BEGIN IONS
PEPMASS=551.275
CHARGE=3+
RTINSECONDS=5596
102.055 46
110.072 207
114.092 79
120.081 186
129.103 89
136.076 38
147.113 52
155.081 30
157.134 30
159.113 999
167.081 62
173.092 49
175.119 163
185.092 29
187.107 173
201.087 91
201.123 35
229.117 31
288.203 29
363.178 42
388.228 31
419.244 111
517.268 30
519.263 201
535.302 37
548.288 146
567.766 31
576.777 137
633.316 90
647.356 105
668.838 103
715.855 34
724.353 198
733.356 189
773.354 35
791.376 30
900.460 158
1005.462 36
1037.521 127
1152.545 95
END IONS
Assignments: y1 +R = 175.119; y2 +I = 288.203; y3 +M = 419.244; y4 +E = 548.288; y5 +V = 647.356; y8 +D[Dehydrated]GV = 900.460; y9 +H = 1037.521; y9++ = 519.263; y10 +D = 1152.545; y10++ = 576.777; y11++ +L = 633.316; y12++ +A = 668.838; y13++ +E = 733.356; b2 +SV = 187.107; b10 = 1005.462; y10-H2O++ = 567.766; y13-H2O++ = 724.353; a2 = 159.113; int. EA-CO = 173.092; int. EA = 201.087; int. VE-CO = 201.123; int. VE = 229.117; Imm-E = 102.055; Imm-H = 110.072
Match: SVEALDHD[Dehydrated]GVVEMIR, probability 0.85
Calculated monoisotopic mass: 1650.8036 Da
Bonds covered: 11 of 14
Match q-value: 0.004
Stretches of unproven order: S1-V2, D8-V10

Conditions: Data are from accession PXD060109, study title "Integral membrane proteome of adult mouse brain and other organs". The sample was taken from Mus musculus. Membrane preparations extracted with 100 mM Na2CO3 pH 11, pellets solubilized in ComplexioLyte91, short SDS-PAGE, in-gel tryptic digestion; nanoLC C18 reversed-phase, LTQ Orbitrap XL (also Q Exactive HF-X), label-free quantification. Recorded for this sample: genotype: wild type; material: kidney; extract: integral membrane fraction (carbonate-extracted); time: adult. Proteolysis: trypsin.